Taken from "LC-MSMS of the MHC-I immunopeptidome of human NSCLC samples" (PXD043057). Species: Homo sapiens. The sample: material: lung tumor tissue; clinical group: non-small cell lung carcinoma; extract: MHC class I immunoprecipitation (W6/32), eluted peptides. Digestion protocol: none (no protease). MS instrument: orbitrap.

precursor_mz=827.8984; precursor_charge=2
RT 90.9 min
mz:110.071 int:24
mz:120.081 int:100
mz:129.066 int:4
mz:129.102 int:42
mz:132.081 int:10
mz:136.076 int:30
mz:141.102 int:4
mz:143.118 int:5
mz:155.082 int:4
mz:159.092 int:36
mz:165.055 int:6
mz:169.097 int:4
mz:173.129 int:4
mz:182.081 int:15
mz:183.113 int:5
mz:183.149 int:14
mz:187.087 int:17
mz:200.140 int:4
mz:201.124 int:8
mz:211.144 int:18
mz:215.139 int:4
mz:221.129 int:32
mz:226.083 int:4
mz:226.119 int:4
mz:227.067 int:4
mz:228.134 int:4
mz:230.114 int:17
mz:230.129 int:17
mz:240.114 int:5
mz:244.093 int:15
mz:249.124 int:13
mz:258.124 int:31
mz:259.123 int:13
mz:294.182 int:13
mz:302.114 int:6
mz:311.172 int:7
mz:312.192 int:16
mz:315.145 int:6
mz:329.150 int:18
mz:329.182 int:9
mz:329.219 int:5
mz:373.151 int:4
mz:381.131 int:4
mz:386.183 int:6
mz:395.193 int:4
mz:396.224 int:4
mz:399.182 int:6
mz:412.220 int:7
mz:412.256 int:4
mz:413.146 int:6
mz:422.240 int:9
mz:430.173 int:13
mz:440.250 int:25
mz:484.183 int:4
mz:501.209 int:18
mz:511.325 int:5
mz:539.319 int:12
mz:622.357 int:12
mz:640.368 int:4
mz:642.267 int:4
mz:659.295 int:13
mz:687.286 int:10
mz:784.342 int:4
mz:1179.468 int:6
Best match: AWQDWPLTQVTFY (very high, 99%)
Modified residues: none
Chemical formula: C81H107N17O21
Explained intensity: 52%
Bonds covered: 7 of 12
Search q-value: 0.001
Source protein: Fc receptor-like A (FCRLA, Q7L513)
Location: 101-113
Residues the ladder does not order: A1-W2, L7-T11
Peak identities:
mz:110.071 int:24 (unknown)
mz:120.081 int:100 (immonium F)
mz:129.066 int:4 (unknown)
mz:129.102 int:42 (unknown)
mz:132.081 int:10 (unknown)
mz:136.076 int:30 (immonium Y)
mz:141.102 int:4 (unknown)
mz:143.118 int:5 (unknown)
mz:155.082 int:4 (unknown)
mz:159.092 int:36 (immonium W)
mz:165.055 int:6 (unknown)
mz:169.097 int:4 (unknown)
mz:173.129 int:4 (unknown)
mz:182.081 int:15 (y1)
mz:183.113 int:5 (unknown)
mz:183.149 int:14 (unknown)
mz:187.087 int:17 (unknown)
mz:200.140 int:4 (unknown)
mz:201.124 int:8 (unknown)
mz:211.144 int:18 (unknown)
mz:215.139 int:4 (unknown)
mz:221.129 int:32 (unknown)
mz:226.083 int:4 (unknown)
mz:226.119 int:4 (unknown)
mz:227.067 int:4 (unknown)
mz:228.134 int:4 (unknown)
mz:230.114 int:17 (unknown)
mz:230.129 int:17 (a2)
mz:240.114 int:5 (b2-H2O)
mz:244.093 int:15 (unknown)
mz:249.124 int:13 (unknown)
mz:258.124 int:31 (b2)
mz:259.123 int:13 (unknown)
mz:294.182 int:13 (PLT-H2O internal)
mz:302.114 int:6 (unknown)
mz:311.172 int:7 (TQV-H2O internal)
mz:312.192 int:16 (PLT internal)
mz:315.145 int:6 (unknown)
mz:329.150 int:18 (y2)
mz:329.182 int:9 (TQV internal)
mz:329.219 int:5 (unknown)
mz:373.151 int:4 (unknown)
mz:381.131 int:4 (unknown)
mz:386.183 int:6 (b3)
mz:395.193 int:4 (unknown)
mz:396.224 int:4 (unknown)
mz:399.182 int:6 (unknown)
mz:412.220 int:7 (unknown)
mz:412.256 int:4 (unknown)
mz:413.146 int:6 (unknown)
mz:422.240 int:9 (unknown)
mz:430.173 int:13 (WQD internal)
mz:440.250 int:25 (PLTQ internal)
mz:484.183 int:4 (b4-NH3)
mz:501.209 int:18 (b4)
mz:511.325 int:5 (unknown)
mz:539.319 int:12 (PLTQV internal)
mz:622.357 int:12 (unknown)
mz:640.368 int:4 (PLTQVT internal)
mz:642.267 int:4 (unknown)
mz:659.295 int:13 (a5)
mz:687.286 int:10 (b5)
mz:784.342 int:4 (b6)
mz:1179.468 int:6 (unknown)